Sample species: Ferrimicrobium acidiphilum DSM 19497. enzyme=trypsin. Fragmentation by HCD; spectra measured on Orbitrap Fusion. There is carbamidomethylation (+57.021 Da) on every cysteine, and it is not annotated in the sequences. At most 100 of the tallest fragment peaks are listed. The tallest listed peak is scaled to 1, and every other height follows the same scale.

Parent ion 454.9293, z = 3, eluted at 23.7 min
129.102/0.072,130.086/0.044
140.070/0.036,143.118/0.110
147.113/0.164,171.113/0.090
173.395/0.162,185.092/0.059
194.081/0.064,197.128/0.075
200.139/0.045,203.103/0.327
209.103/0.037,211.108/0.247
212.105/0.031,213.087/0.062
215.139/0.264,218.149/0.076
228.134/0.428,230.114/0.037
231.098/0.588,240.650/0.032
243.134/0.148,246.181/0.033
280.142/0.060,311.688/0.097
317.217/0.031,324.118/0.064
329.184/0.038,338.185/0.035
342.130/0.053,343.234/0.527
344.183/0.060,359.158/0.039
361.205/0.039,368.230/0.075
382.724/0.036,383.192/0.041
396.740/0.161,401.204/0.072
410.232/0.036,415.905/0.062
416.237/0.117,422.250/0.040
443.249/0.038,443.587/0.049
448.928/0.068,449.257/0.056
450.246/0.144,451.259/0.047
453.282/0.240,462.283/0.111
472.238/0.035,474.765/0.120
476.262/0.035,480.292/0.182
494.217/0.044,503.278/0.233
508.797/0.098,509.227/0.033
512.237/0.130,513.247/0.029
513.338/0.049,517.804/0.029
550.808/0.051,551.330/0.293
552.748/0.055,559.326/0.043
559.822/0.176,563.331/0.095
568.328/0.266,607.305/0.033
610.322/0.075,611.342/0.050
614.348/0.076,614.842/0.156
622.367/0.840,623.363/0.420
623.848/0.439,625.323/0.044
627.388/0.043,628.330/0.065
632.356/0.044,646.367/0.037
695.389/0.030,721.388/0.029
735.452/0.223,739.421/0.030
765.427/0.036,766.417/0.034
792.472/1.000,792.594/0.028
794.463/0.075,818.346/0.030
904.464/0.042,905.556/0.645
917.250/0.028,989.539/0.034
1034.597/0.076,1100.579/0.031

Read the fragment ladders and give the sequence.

Precursor neutral mass is 1361.766 Da (m/z 454.9293, charge state 3+).

The y series is read from the C-terminus and starts from water plus a proton (19.018):
y1 147.113: +128.095 = K
y2 246.181: +99.068 = V
y3 343.234: +97.053 = P
y4 480.292: +137.058 = H
y5 551.330: +71.038 = A
y6 622.367: +71.037 = A
y7 735.452: +113.085 = L/I
y8 792.472: +57.020 = G
y9 905.556: +113.084 = L/I
y10 1034.597: +129.041 = E
From the last y ion to the intact peptide (MH+): 328.18 = a gap that this step does not resolve

b-ion series, N-terminus onward, starting at 1.007 (a proton):
b2 228.134: +227.127 = tentatively A + R, or L/I + N, or Q + V, order unknown
b3 329.184: +101.050 = T
b(n) 628.330: +299.146 = tentatively L/I + W, order unknown

These steps get as far as [227.127 Da]TELGLAAHPVK, leaving the gaps open. L stands for leucine or isoleucine, which have the same mass.

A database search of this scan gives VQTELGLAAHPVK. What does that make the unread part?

VQ accounts for the 227.127 gap (calc. 227.127).
Whole peptide: calculated 1361.767 Da, measured 1361.766.

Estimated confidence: firm, 99%
Peak annotations:
- y1-H2O, 129.102
- y1-NH3, 130.086
- int LG-CO, 143.118
- y1, 147.113
- int LG, 171.113
- int PV, 197.128
- a2, 200.139
- int TE-CO, 203.103
- int AH, 209.103
- b2-NH3, 211.108
- int QT-H2O, 212.105
- int TE-H2O, 213.087
- int EL-CO, 215.139
- b2, 228.134
- int QT, 230.114
- int TE, 231.098
- y4++, 240.650
- int EL, 243.134
- y2, 246.181
- int AAH, 280.142
- y6++, 311.688
- b3, 329.184
- y3, 343.234
- int TEL, 344.183
- int QTE, 359.158
- y7++, 368.230
- y8++, 396.740
- int TELG, 401.204
- precursor-H2O+++, 448.928
- precursor-NH3+++, 449.257
- y9++, 453.282
- y4-H2O, 462.283
- int QTEL, 472.238
- y4, 480.292
- y10-H2O++, 508.797
- y10++, 517.804
- y5, 551.330
- y11-H2O++, 559.326
- y11++, 568.328
- b6-H2O, 610.322
- y6, 622.367
- y12-NH3++, 623.848
- b6, 628.330
- y12++, 632.356
- y7, 735.452
- y8, 792.472
- y9, 905.556
- y10, 1034.597
- b11-NH3, 1100.579